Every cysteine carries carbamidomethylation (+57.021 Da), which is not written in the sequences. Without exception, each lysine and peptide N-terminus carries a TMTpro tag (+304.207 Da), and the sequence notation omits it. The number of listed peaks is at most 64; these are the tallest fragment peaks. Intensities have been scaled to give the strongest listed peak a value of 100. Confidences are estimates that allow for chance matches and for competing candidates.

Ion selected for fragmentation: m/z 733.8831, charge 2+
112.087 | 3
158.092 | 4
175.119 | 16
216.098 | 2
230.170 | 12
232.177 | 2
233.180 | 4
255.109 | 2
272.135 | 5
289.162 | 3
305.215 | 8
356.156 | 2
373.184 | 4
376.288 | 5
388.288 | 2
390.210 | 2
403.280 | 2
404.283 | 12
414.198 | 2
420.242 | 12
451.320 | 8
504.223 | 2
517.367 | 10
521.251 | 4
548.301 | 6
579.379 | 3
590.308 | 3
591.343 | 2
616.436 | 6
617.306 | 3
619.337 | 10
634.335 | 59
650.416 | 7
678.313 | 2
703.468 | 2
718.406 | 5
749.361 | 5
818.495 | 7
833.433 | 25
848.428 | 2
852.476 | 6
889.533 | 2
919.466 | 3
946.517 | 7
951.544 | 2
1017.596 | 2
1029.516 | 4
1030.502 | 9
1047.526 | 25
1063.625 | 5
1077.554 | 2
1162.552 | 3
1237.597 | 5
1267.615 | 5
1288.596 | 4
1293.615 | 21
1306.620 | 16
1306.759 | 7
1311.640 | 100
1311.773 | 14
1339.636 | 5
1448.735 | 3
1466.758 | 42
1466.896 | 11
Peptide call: DQAVDLMTNR
Probability correct: 0.99
PTMs: only the fixed ones
Monoisotopic mass: 1465.7520 Da
Mass error: -0.2 ppm
Intensity explained: 47%
Cleavages seen: 9 of 9
Protein match: Dystrophin-like (LOC103062955, A0A9F5MVI1)
Precursor neutral mass: 1465.752 Da
Order taken from the database: none
Peak labels: 112.087 -> imm(R-17), 158.092 -> y1-17, 175.119 -> y1, 272.135 -> y2-17, 289.162 -> y2, 305.215 -> tag ion, 373.184 -> y3-17, 390.210 -> y3, 414.198 -> internal-QAVD, 420.242 -> b1, 504.223 -> y4-17, 521.251 -> y4, 548.301 -> b2, 591.343 -> a3, 617.306 -> y5-17, 619.337 -> b3, 634.335 -> y5, 718.406 -> b4, 749.361 -> y6, 833.433 -> b5, 848.428 -> y7, 919.466 -> y8, 946.517 -> b6, 1029.516 -> y9-18, 1030.502 -> y9-17, 1047.526 -> y9, 1077.554 -> b7, 1466.758 -> p

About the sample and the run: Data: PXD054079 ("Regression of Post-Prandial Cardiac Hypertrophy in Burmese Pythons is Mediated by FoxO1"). Organism(s): Python bivittatus. Proteins were proteolysed with trypsin. The mass spectrometer was Q Exactive HF-X. The software merged each recognised isotope cluster into one peak at charge 1.